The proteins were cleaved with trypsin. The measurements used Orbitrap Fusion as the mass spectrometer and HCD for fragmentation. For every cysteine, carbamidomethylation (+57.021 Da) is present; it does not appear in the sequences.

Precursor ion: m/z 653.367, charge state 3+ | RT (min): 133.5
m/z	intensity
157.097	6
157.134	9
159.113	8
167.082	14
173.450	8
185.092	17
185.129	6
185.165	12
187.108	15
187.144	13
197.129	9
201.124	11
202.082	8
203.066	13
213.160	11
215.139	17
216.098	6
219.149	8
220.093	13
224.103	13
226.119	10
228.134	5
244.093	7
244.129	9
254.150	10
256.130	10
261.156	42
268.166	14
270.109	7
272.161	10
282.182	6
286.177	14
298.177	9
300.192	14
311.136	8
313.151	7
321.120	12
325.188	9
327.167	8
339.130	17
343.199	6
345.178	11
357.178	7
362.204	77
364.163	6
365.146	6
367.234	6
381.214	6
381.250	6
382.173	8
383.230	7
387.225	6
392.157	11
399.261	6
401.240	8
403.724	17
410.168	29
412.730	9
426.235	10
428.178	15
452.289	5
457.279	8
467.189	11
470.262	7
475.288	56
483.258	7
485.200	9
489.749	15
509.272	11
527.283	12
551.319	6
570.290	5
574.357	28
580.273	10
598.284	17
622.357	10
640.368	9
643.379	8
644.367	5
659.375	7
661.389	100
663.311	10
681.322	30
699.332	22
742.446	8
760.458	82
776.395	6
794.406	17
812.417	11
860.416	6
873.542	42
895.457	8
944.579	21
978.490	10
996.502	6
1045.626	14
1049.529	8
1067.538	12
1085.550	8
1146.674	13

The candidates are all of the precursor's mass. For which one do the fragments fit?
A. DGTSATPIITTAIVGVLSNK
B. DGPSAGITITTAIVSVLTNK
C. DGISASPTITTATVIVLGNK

B fits best. Matched ions (b and y): 1 for A, 17 for B and 1 for C.

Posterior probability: 0.99
Peak assignments:
y2 261.156
y3 362.204
y4 475.288
y5 574.357
y6 661.389
y7 760.458
y8 873.542
y9 944.579
y10 1045.626
y11 1146.674
b3 270.109
b5 428.178
b6 485.200
b7 598.284
b8 699.332
b9 812.417
b12 1085.550
y2-NH3 244.129
y3-NH3 345.178
y4-H2O 457.279
y6-H2O 643.379
y6-NH3 644.367
y7-H2O 742.446
b4-H2O 339.130
b5-H2O 410.168
b6-H2O 467.189
b7-H2O 580.273
b8-H2O 681.322
b9-H2O 794.406
b10-H2O 895.457
b11-H2O 996.502
b12-H2O 1067.538
a7 570.290
PS-CO internal 157.097
AI-CO internal 157.134
VS-CO internal 159.113
PS-H2O internal 167.082
PS internal 185.092
AI internal 185.129
IV-CO internal 185.165
VS internal 187.108
IT-CO internal 187.144
IT-H2O internal 197.129
IV internal 213.160
IT internal 215.139
TN internal 216.098
GIT-H2O internal 254.150
PSA internal 256.130
TAI-H2O internal 268.166
GIT internal 272.161
IVS-H2O internal 282.182
TAI internal 286.177
IVS internal 300.192
GPSA internal 313.151
AGIT internal 343.199
ITTA internal 387.225
IVSV internal 399.261
SVLT internal 401.240
PSAGI internal 426.235
PSAGIT internal 527.283